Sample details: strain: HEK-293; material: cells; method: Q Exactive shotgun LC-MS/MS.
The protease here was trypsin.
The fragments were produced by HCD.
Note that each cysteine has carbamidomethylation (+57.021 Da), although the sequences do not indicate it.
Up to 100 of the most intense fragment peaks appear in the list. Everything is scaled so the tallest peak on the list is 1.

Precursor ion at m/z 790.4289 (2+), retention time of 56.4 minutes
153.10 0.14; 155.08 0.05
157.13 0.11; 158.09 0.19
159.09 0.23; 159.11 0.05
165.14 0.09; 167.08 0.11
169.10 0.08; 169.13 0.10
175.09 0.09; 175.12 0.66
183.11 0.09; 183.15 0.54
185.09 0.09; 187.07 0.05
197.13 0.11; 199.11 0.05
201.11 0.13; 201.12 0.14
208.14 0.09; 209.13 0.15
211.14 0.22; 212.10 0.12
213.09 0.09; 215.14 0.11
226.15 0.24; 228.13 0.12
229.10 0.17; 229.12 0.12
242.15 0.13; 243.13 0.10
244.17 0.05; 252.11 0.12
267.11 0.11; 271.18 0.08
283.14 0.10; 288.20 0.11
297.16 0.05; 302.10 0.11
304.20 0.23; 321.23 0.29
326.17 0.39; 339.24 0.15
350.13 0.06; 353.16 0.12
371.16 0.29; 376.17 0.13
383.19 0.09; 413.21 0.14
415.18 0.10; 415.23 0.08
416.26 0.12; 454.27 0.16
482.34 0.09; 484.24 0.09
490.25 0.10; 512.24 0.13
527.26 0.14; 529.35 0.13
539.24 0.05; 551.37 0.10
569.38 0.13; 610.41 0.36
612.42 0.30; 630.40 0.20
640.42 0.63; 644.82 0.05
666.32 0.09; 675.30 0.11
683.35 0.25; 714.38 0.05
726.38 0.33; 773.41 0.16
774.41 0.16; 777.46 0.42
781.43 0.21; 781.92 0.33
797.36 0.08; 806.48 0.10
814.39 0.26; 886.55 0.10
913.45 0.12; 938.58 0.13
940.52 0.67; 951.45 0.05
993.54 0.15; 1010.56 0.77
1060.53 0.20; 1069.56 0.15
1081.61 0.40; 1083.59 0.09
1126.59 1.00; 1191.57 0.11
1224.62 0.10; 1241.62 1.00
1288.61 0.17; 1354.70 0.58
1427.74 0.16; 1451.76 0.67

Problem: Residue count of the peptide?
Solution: Length: 13 residues.

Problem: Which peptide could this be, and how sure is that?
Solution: KPLDGEYFTLQIR
Probability correct: 0.99
Runners-up: none in contention

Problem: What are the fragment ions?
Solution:
- 1126.59: y9
- 1241.62: y10
- 1451.76: y12
- 940.52: y7
- 175.12: y1
- 1354.70: y11
- 183.15: int(PL-CO)
- 777.46: y6
- 326.17: int(PLD)
- 726.38: y12^2
- 781.92: parent-NH3^2
- 321.23: b3-H2O
- 226.15: b2
- 211.14: int(PL)
- 781.43: parent-H2O^2
- 630.40: y5
- 158.09: y1-NH3
- 454.27: b4
- 209.13: b2-NH3
- 339.24: b3
- 1069.56: y8
- 201.12: int(LD-CO)
- 529.35: y4
- 512.24: int(PLDGE)
- 242.15: int(LQ)
- 229.12: int(LD)
- 416.26: y3
- 288.20: y2
- 197.13: int(TL-H2O)
- 215.14: int(TL)
- 675.30: int(PLDGEY)
- 302.10: int(DGE)
- 383.19: int(PLDG)
- 208.14: b2-H2O
- 271.18: y2-NH3
- 187.07: int(GE)

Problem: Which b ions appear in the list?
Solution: b2, b3 and b4.

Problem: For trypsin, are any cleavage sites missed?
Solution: None were missed.

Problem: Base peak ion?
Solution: m/z 1126.59: y9, the last 9 residues (GEYFTLQIR), charge 1+.